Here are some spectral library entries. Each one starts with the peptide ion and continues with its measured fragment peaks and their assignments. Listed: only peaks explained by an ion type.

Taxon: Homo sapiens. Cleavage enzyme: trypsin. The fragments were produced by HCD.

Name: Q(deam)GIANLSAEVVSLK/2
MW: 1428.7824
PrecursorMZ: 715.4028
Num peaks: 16
147.113 11 y1+
171.113 5 internal GI
186.088 7 internal AN
187.072 33 b2+
282.145 15 b3-H2O+
300.156 13 b3+
347.232 16 y3+
446.299 11 y4+
468.207 13 b5-NH3+
580.315 14 b6-H2O+
685.363 8 b7+
745.443 27 y7+
832.480 100 y8+
945.574 49 y9+
1059.604 36 y10+
1130.650 49 y11+
How sure: confident